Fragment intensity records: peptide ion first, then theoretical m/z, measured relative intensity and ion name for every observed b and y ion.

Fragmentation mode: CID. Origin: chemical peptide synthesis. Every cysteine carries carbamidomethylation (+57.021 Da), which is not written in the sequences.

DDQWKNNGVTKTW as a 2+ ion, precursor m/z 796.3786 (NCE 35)
231.061 <23> b2
306.145 <196> y2
359.120 <177> b3
394.172 <15> b6(2+)
403.214 <5> y7(2+)
434.240 <129> y3
451.194 <15> b7(2+)
460.235 <9> y8(2+)
524.283 <24> y9(2+)
529.239 <41> b9(2+)
535.287 <224> y4
545.199 <245> b4
579.762 <89> b10(2+)
617.322 <158> y10(2+)
634.356 <67> y5
643.810 <77> b11(2+)
673.294 <237> b5
681.352 <464> y11(2+)
691.377 <143> y6
694.334 <583> b12(2+)
738.865 <784> y12(2+)
787.337 <999> b6
805.420 <69> y7
901.380 <99> b7
919.463 <290> y8
958.401 <49> b8
1047.558 <292> y9
1057.470 <224> b9
1158.517 <156> b10
1233.637 <145> y10
1286.612 <250> b11
1361.696 <9> y11
1387.660 <17> b12

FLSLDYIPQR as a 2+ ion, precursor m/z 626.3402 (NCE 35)
175.119 <1> y1
261.160 <125> b2
303.178 <9> y2
348.192 <71> b3
396.206 <3> y6(2+)
400.230 <999> y3
452.748 <1> y7(2+)
461.276 <36> b4
496.264 <35> y8(2+)
513.314 <205> y4
552.806 <17> y9(2+)
576.303 <134> b5
676.378 <228> y5
739.366 <112> b6
791.405 <312> y6
852.450 <399> b7
904.489 <115> y7
949.503 <7> b8
991.521 <491> y8
1077.562 <23> b9
1104.605 <7> y9

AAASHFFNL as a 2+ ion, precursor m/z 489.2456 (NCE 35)
143.081 <37> b2
214.119 <35> b3
246.145 <471> y2
293.143 <2> b6(2+)
301.151 <13> b4
339.174 <3> y5(2+)
366.677 <33> b7(2+)
382.690 <12> y6(2+)
393.213 <98> y3
418.208 <194> y7(2+)
423.698 <766> b8(2+)
438.210 <111> b5
453.727 <72> y8(2+)
540.282 <84> y4
585.278 <112> b6
677.341 <32> y5
732.346 <999> b7
764.373 <112> y6
835.410 <399> y7
846.389 <714> b8
906.447 <15> y8